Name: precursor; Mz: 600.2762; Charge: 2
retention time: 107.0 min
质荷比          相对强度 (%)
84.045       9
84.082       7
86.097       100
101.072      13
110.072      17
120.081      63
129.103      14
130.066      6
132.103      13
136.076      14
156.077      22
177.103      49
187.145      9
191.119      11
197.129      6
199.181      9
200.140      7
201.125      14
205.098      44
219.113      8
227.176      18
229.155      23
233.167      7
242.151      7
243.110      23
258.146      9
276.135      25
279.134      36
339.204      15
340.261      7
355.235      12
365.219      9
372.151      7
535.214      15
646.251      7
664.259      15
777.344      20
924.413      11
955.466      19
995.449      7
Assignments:
y1: 156.077
y2: 243.110
y3: 372.151
y4: 535.214
y5: 664.259
y6: 777.344
y7: 924.413
y8: 995.449
b2: 205.098
b3: 276.135
y5-H2O: 646.251
a2: 177.103
internal-FA-CO: 191.119
internal-FA: 219.113
immonium E-H2O: 84.045
immonium L/I: 86.097
immonium H: 110.072
immonium F: 120.081
immonium Y: 136.076
Best match: GFAFLEYESH (almost certain)
Monoisotopic mass: 1198.5295 Da; Precursor mass error: +7.0 ppm; Explained intensity: 64%; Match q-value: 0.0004; Protein: RRM domain-containing protein (NEMVEDRAFT_v1g209974, A7SC28); Position in protein: 277-286; Taxon: Nematostella vectensis; Neutral mass: 1198.538 Da; Stretches of unproven order: G1-F2

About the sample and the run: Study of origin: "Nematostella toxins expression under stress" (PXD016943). Derived from Nematostella vectensis. Conditions of this sample: material: whole polyps (3 females pooled); strain: North Carolina population; treatment: control (20 °C, normal conditions). Enzymatic digestion was performed using trypsin. Fragmentation: HCD; instrument: Q Exactive.